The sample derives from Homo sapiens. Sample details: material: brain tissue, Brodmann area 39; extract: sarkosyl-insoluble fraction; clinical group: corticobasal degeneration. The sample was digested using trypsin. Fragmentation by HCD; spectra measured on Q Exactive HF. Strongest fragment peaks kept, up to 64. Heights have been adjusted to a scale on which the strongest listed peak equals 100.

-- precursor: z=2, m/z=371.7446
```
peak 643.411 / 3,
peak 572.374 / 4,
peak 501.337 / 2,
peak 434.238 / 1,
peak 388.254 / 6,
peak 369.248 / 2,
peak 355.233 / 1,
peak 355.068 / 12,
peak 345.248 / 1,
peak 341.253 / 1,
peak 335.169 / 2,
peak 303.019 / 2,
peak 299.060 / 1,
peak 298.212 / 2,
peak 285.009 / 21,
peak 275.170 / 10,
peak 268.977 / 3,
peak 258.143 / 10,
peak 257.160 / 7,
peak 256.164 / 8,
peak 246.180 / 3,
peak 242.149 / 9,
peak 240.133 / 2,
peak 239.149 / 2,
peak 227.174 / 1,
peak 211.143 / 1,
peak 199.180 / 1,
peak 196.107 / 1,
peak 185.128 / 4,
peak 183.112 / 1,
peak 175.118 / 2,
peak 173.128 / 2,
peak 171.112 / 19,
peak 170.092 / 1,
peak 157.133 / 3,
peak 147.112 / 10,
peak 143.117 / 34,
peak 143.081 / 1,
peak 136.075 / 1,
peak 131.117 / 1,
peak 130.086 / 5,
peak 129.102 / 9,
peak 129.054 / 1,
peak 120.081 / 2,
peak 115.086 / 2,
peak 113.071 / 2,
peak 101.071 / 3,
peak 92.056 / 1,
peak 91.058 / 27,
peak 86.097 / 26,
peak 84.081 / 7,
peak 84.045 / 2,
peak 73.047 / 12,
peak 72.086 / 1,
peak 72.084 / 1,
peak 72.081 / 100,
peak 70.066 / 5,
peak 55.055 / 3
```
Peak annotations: y1 +K at 147.112 | y2 +Q at 275.170 | y3 +I at 388.254 | y4 +L at 501.337 | y5 +A at 572.374 | y6 +A at 643.411 | b2 +VA at 171.112 | b3 +A at 242.149 | b4 +L at 355.233 | y1-H2O at 129.102 | y1-NH3 at 130.086 | y2-H2O at 257.160 | y2-NH3 at 258.143 | a2 at 143.117 | int. AA-CO at 115.086 | int. AA at 143.081 | int. AL-CO at 157.133 | int. AL at 185.128 | int. LI-CO at 199.180 | int. LI at 227.174 | int. AAL at 256.164 | int. ALI at 298.212 | int. AALI at 369.248 | immonium V at 72.081 | immonium Q-NH3 at 84.045 | immonium K-NH3 at 84.081 | immonium L/I at 86.097 | immonium Q at 101.071
Possible peptides: {"VAALIQK": 0.99}
PTMs: none
Formula: C34H63N9O9
Mass error: -0.3 ppm
Backbone bonds with an ion: 6 of 6
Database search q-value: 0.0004